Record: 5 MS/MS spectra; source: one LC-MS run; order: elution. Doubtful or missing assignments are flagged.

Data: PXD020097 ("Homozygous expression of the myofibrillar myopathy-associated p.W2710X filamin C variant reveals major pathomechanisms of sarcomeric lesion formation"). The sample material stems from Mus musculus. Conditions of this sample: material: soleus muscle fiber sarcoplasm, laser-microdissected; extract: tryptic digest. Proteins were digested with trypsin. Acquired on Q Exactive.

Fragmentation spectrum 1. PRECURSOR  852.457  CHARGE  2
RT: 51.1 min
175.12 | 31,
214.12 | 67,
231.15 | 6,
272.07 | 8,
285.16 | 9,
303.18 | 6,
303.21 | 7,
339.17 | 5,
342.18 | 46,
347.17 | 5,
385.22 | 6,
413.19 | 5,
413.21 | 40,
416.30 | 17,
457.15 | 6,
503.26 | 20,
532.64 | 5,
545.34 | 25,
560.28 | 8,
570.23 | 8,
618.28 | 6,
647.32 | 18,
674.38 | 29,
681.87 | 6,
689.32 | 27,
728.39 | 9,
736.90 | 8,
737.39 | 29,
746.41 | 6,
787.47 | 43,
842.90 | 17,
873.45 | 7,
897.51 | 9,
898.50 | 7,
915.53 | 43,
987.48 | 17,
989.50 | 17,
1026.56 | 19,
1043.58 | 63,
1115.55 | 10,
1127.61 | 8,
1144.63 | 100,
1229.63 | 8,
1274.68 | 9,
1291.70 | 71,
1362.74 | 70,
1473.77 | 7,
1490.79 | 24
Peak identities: y_1 = 175.12, b_2 = 214.12, int K(+27.99)Q = 285.16, y_2 = 303.21, b_3 = 342.18, int QAF = 347.17, a_4 = 385.22, b_4 = 413.21, y_3 = 416.30, y_4 = 545.34, b_5 = 560.28, y_5 = 674.38, y_11(2+) = 681.87, y_12-H2O(2+) = 736.90, y_12-NH3(2+) = 737.39, y_6 = 787.47, y_7-H2O = 897.51, y_7-NH3 = 898.50, y_7 = 915.53, y_8-NH3 = 1026.56, y_8 = 1043.58, y_9-NH3 = 1127.61, y_9 = 1144.63, y_10-NH3 = 1274.68, y_10 = 1291.70, y_11 = 1362.74, y_12-NH3 = 1473.77, y_12 = 1490.79
Proposed peptide: GK(+27.99)QAFTQQIEELKR 55%; else (+27.99)-GKQAFTQQIEELKR 35%
Localization is not certain.

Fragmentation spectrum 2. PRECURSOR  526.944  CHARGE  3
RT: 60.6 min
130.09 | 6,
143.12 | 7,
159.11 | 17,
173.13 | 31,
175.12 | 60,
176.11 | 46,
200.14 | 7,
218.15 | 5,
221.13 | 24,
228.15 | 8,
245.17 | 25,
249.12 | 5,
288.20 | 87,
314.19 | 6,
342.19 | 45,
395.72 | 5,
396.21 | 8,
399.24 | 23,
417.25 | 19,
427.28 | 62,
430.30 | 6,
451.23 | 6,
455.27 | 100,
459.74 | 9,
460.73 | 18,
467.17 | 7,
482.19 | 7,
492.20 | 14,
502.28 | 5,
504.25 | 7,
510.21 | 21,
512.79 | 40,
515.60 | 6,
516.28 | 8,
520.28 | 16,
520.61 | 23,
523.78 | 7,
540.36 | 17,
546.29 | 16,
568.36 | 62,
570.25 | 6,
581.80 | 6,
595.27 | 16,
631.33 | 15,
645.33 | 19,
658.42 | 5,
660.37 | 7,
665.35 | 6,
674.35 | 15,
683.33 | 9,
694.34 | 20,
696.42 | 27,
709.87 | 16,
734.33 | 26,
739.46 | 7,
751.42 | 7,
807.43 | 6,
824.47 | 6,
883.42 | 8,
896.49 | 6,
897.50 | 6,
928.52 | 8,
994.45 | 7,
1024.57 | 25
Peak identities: y_1 = 175.12, b_2 = 228.15, y_2 = 288.20, a_3 = 314.19, b_3 = 342.19, y_3-H2O = 399.24, y_3 = 417.25, a_4 = 427.28, b_4 = 455.27, int AEIE(+23.96) = 467.17, a_5 = 540.36, b_5 = 568.36, y_4 = 570.25, y_5 = 683.33, b_12-NH3(2+) = 694.34, b_6 = 696.42, y_7 = 883.42, b_8 = 896.49, b_8 iso1 = 897.50, y_8-NH3 = 994.45
Proposed peptide: RANLLQAEIEELR and an aluminium ion in place of three protons (+23.958 Da), position not fixed by the fragments 90%

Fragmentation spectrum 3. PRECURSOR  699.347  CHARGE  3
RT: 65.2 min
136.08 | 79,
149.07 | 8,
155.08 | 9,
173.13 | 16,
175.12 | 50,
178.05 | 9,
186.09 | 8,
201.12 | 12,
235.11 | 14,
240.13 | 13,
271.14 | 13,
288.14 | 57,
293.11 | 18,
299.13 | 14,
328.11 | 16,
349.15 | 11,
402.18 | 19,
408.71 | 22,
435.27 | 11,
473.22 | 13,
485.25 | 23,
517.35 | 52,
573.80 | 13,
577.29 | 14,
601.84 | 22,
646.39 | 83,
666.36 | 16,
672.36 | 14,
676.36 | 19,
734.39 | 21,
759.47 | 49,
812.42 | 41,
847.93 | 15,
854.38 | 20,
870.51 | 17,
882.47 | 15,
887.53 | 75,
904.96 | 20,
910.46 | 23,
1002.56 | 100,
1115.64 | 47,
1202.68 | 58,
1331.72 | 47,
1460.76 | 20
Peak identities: imm. Y = 136.08, int SL-CO = 173.13, y_1 = 175.12, int NA = 186.09, int SL = 201.12, int AY = 235.11, int K(+27.99)N = 271.14, b_2 = 288.14, int YE = 293.11, int NAY = 349.15, b_3 = 402.18, y_7-H2O(2+) = 435.27, b_4 = 473.22, y_4 = 517.35, y_10(2+) = 601.84, y_5 = 646.39, y_11(2+) = 666.36, y_6 = 759.47, y_13(2+) = 812.42, y_14(2+) = 847.93, y_7 = 887.53, y_15(2+) = 904.96, y_8 = 1002.56, y_9 = 1115.64, y_10 = 1202.68, y_11 = 1331.72, y_12 = 1460.76
Proposed peptide: MK(+27.99)NAYEESLDQLETLKR 80%; else (+27.99)-MKNAYEESLDQLETLKR 10%
Localization is not certain.

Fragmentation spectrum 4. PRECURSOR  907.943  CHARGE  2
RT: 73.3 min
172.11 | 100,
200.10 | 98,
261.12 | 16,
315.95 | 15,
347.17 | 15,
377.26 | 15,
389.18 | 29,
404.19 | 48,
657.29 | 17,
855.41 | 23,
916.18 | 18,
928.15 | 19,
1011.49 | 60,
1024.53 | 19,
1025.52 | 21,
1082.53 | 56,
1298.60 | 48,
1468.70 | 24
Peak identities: a_2 = 172.11, b_2 = 200.10, b_3 = 347.17, b_4 = 404.19, y_9 = 1011.49, y_10 = 1082.53, y_12 = 1298.60, y_14 = 1468.70
Proposed peptide: (+57.02)-AAFGLSEAGFNTAC(+57.02)LTK 40%

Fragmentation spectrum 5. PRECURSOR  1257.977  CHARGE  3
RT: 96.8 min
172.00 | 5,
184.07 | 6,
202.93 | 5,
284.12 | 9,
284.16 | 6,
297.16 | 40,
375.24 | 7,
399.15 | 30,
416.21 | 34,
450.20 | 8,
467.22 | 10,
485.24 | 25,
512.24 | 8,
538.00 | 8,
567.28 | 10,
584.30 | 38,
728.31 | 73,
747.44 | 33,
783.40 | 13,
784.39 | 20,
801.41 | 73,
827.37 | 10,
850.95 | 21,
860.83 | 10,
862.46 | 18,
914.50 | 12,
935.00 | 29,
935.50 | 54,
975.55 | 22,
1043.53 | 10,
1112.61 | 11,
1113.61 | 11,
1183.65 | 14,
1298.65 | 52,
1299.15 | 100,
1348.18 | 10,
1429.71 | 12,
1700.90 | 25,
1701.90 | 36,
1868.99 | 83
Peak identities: b_2-H2O = 184.07, int PAD = 284.12, b_3-H2O = 297.16, y_3 = 375.24, int PADD = 399.15, b_4 = 416.21, b_5-H2O = 485.24, int PADDL = 512.24, b_6-H2O = 584.30, y_7 = 747.44, b_8-H2O = 783.40, b_8-NH3 = 784.39, b_8 = 801.41, y_16(2+) = 850.95, y_8 = 862.46, b_9 = 914.50, y_18(2+) = 935.00, y_18(2+) iso1 = 935.50, y_9 = 975.55, y_10 = 1112.61, y_10 iso1 = 1113.61, y_11 = 1183.65, y_25(2+) = 1298.65, y_25(2+) iso1 = 1299.15, y_26(2+) = 1348.18, y_27(2+) = 1429.71, y_16 = 1700.90, y_16 iso1 = 1701.90, y_18 = 1868.99
Proposed peptide: (+57.02)-GSITSVQAIYVPADDLTDPAPATTFAHLDATTVLSR 35%